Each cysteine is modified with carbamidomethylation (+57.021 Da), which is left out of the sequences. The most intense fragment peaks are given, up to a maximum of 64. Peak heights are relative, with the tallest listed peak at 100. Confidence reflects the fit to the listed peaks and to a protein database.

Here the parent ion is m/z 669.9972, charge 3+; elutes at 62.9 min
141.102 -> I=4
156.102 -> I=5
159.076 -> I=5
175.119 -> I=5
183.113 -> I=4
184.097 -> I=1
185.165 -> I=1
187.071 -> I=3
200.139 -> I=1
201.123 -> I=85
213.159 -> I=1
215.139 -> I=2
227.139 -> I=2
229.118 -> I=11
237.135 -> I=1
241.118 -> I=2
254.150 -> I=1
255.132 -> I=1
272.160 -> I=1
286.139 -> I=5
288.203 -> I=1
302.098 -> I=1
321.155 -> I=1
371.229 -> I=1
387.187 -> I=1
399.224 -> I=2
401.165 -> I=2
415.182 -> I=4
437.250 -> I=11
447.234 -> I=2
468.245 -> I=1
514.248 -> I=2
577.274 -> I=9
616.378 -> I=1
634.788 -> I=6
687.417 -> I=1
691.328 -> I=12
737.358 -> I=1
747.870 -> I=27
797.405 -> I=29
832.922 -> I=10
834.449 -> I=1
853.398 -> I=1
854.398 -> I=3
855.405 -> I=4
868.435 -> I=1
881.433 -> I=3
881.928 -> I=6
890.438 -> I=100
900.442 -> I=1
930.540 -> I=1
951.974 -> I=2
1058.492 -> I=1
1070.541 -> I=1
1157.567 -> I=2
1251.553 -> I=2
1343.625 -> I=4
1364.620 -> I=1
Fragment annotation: 175.119 = y1 +R; 437.250 = y3 +VY; 737.358 = y6 +QGD; 447.234 = y7^2+ +R; 577.274 = y9^2+ +ME; 634.788 = y10^2+ +D; 691.328 = y11^2+ +I; 747.870 = y12^2+ +L; 797.405 = y13^2+ +V; 832.922 = y14^2+ +A; 890.438 = y15^2+ +N(deam); 229.118 = b2 +DI; 415.182 = b4 +N(deam)A; 514.248 = b5 +V; 321.155 = y2-17; 1364.620 = y11-17; 881.433 = y15-18^2+; 881.928 = y15-17^2+; 201.123 = a2; 387.187 = a4; 159.076 = internal-N(deam)A-28; 185.165 = internal-VL-28; 187.071 = internal-N(deam)A; 213.159 = internal-VL; 286.139 = internal-N(deam)AV; 399.224 = internal-IN(deam)AV
Proposed peptide: DIN(deam)AVLIDMERQGDVYR
Confidence: very high
Could also be: none
Mods: deamidation on N3 | Formula: C85H138N24O30S | Calculated monoisotopic mass: 2006.9731 Da | Bond coverage: 11 of 16 | From protein: Double-stranded RNA-specific adenosine deaminase (ADAR, P55265) | Location: 329-345 | Taxon: Homo sapiens | Measured neutral mass: 2006.970 Da | Order taken from the database: D1-I2, M9-E10, Q12-D14, V15-Y16

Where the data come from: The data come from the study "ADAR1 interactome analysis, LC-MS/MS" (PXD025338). The sample was taken from Homo sapiens. Conditions of this sample: strain: HEK-293T; material: cells. The peptides come from proteins digested with trypsin. Instrument used: Q Exactive. Fragmentation used: HCD.